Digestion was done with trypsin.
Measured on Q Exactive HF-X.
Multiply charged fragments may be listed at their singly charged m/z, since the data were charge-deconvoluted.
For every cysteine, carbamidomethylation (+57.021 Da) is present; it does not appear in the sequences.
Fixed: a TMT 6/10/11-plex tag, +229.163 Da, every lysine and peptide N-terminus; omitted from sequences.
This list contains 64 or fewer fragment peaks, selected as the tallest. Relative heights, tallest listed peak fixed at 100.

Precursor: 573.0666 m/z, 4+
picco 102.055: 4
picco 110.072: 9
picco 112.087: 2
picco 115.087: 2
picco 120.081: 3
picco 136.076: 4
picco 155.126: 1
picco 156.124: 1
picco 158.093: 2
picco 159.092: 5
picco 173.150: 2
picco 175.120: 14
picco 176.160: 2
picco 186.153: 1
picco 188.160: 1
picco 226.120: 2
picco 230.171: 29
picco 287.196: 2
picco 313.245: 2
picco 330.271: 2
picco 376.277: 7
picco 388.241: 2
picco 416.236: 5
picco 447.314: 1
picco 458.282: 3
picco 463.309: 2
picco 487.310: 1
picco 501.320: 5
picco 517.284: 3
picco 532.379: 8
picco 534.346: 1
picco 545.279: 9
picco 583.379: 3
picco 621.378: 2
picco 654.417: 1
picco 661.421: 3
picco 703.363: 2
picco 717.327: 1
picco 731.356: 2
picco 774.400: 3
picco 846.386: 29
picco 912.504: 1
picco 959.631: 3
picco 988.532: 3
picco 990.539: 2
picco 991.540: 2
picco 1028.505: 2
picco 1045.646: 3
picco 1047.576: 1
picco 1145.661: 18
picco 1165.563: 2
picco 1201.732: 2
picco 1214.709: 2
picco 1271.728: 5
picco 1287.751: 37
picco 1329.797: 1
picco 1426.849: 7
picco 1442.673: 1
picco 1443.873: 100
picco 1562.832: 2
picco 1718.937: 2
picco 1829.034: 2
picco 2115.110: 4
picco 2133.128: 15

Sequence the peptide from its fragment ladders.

For precursor m/z 573.0666 and charge 4+: neutral mass 2288.237 Da.

In the y series, reading runs from the C-terminus and begins at water plus a proton (19.018):
y1 175.120: +156.102 = R
y2 532.379: +357.259 = K(+229.16)
y3 661.421: +129.042 = E
y 1443.873: +782.452 = a gap, left open
Beyond the last y ion, up to the whole peptide (MH+): 845.37 = a gap, left open

In the b series, reading runs from the N-terminus and begins at a proton (1.007):
b1 287.196: +286.189 = G with the terminal +229.16
b2 416.236: +129.040 = E
b3 545.279: +129.043 = E
b4 731.356: +186.077 = W
b5 846.386: +115.030 = D

Result: GEEWD[782.452]EKR, incomplete where a mass is shown.

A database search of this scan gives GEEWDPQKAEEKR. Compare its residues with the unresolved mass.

- PQK(+229.16)AE: calculated 782.449, observed 782.452
Peptide mass: 2288.237 Da (calculated).

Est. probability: 0.99
Fragment annotation: y1 175.12, y2 532.38, y3 661.42, y8 1443.87, b1 287.20, b2 416.24, b3 545.28, b4 731.36, b5 846.39, y1-NH3 158.09, y6-NH3 1201.73, y7-NH3 1329.80, y8-NH3 1426.85, a2 388.24, a3 517.28, a4 703.36, int. PQ 226.12, int. EK 487.31, int. PQK 583.38, int. PQKA 654.42, int. PQKAEE 912.50, immonium E 102.06, immonium R-NH3 112.09, immonium W 159.09, tag ion 230.17